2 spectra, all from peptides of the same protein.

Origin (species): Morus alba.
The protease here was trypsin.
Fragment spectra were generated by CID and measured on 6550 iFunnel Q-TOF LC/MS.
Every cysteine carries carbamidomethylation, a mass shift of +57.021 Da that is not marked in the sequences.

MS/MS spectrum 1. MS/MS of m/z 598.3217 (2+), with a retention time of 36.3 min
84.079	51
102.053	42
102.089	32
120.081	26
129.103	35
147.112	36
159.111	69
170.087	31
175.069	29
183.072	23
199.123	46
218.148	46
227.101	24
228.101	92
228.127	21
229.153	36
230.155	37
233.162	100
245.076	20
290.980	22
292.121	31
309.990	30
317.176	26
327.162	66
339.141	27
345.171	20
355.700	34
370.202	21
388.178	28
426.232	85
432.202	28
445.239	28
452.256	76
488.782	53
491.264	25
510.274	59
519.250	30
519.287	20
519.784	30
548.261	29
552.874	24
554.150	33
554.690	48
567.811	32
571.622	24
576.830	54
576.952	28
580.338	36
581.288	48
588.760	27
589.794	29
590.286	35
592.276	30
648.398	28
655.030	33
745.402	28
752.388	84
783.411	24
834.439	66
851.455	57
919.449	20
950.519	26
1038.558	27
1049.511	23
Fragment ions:
mz,ion
147.112,y_1 +K
218.148,y_2 +A
581.288,y_5 +ESF
752.388,y_6 +K[+43.0058]
851.455,y_7 +V
426.232,y_7++
950.519,y_8 +V
345.171,b_4
1049.511,b_10
510.274,y_9-H2O++
327.162,b_4-H2O
388.178,int(K[+43.0058]ES)
84.079,K-NH3 immonium
102.053,E immonium
120.081,F immonium
Candidates, best first:
#1 ASSVVK[+43.0058]ESFAK - 90%

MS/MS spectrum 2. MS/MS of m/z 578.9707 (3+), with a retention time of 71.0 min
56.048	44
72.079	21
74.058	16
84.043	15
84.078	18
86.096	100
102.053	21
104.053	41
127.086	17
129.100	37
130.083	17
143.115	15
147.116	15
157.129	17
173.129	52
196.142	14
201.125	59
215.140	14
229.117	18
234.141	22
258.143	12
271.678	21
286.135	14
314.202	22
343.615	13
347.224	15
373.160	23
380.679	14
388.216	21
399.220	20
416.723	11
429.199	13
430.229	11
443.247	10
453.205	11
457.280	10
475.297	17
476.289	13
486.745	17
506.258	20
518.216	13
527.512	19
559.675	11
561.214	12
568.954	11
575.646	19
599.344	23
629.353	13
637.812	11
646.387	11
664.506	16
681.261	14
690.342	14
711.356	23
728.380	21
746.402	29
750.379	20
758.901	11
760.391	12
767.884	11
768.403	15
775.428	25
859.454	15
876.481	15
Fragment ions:
mz,ion
147.116,y_1 +K
234.141,y_2 +S
347.224,y_3 +L
475.297,y_4 +Q
646.387,y_5 +K[+43.0058]
775.428,y_6 +E
388.216,y_6++
876.481,y_7 +T
711.356,y_12++
767.884,y_13++ +L
201.125,b_2 +SL
314.202,b_3 +L
443.247,b_4 +E
599.344,b_6 +GV
728.380,b_7 +E
129.100,y_1-H2O
457.280,y_4-H2O
629.353,y_5-NH3
859.454,y_7-NH3
430.229,y_7-NH3++
637.812,y_11-H2O++
758.901,y_13-H2O++
173.129,a_2
229.117,int(VE)
399.220,int(LEGV)
72.079,V immonium
74.058,T immonium
84.043,E-H2O immonium
86.096,L/I immonium
102.053,E immonium
104.053,M immonium
Candidates, best first:
#1 SLLEGVEMTEK[+43.0058]QLSK - 90%

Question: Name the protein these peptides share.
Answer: Mitochondrial pyruvate carrier (L484_012453, W9R8X9, Morus notabilis).

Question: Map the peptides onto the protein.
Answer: ASSVVKESFAK (293-303), SLLEGVEMTEKQLSK (319-333).

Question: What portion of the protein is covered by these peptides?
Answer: The peptides cover 26 of the 405 residues, i.e. 6%.